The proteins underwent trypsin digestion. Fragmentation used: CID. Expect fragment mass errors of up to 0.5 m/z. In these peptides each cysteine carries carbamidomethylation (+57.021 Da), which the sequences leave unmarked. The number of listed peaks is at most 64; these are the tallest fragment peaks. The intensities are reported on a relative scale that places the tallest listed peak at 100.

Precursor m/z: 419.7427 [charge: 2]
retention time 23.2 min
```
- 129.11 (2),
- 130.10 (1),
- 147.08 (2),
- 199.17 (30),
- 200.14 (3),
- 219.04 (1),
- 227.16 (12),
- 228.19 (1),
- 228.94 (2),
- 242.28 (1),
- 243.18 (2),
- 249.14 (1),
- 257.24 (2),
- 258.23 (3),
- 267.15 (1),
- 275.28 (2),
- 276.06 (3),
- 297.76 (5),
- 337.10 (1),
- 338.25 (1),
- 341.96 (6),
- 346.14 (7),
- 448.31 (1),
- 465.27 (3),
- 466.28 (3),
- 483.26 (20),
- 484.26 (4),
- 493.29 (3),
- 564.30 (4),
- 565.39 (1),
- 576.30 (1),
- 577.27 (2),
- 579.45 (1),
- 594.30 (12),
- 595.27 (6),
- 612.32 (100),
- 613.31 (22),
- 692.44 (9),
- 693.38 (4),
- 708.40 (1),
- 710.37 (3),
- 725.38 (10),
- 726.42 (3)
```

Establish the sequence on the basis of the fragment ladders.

Charge 2+ and m/z 419.7427 put the neutral mass of the precursor at 837.471 Da.

In the y series, reading runs from the C-terminus and begins at water plus a proton (19.018):
y1 147.08: +128.06 = K/Q
y2 275.28: +128.20 = K/Q
y3 346.14: +70.86 = A
y4 483.26: +137.12 = H
y5 612.32: +129.06 = E
y6 725.38: +113.06 = L/I
The whole peptide (MH+) lies 113.10 above the last y ion, matching L/I

Reading the b ions from the N-terminus, with a proton (1.007) as the start:
b2 227.16: +226.15 = a gap that could be E + P, or L/I + L/I
b4 493.29: +266.13 = a gap that could be E + H
b5 564.30: +71.01 = A
b6 692.44: +128.14 = K/Q
From the last b ion to the whole peptide (MH+, less water): 128.03 = K/Q

Peptide matched to the spectrum: LIEHAQK, computed mass 837.471 Da. Caveat: nothing in these steps tells L from I or K from Q.

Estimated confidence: firm
Assigned peaks:
- 147.08: y1
- 199.17: a2
- 227.16: b2
- 258.23: y2-NH3
- 275.28: y2
- 346.14: y3
- 483.26: y4
- 484.26: y4 isotope
- 493.29: b4
- 564.30: b5
- 565.39: b5 isotope
- 594.30: y5-H2O
- 612.32: y5
- 613.31: y5 isotope
- 692.44: b6
- 693.38: b6 isotope
- 725.38: y6
- 726.42: y6 isotope